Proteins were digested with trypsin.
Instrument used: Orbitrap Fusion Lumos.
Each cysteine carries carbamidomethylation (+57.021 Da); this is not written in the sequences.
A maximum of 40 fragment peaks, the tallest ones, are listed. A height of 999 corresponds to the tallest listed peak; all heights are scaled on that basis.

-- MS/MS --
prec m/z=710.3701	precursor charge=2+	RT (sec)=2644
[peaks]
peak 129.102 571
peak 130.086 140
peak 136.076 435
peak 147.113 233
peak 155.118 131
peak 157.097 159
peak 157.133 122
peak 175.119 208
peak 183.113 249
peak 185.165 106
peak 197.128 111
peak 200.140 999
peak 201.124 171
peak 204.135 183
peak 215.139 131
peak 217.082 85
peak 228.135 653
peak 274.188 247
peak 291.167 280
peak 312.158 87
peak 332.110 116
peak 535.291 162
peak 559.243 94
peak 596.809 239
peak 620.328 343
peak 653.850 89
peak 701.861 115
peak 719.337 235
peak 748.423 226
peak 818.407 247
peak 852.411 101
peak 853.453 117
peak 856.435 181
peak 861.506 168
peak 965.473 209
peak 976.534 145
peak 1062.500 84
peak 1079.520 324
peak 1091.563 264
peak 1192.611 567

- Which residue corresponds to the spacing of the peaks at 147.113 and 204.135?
  The step is 57.022; glycine (G) has residue mass 57.021 and matches it.

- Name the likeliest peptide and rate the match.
  NLTDDLKSELSGK (confidence 99%)

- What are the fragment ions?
  147.113  y1
204.135  y2
291.167  y3
620.328  y6
748.423  y7
861.506  y8
976.534  y9
1091.563  y10
1192.611  y11
596.809  y11++
228.135  b2
559.243  b5
129.102  y1-H2O
130.086  y1-NH3
312.158  b3-NH3
200.140  a2
701.861  prec-NH3++
183.113  int(LS-H2O)
197.128  int(LT-H2O)
201.124  int(LS)
215.139  int(LT)
217.082  int(TD)
332.110  int(TDD)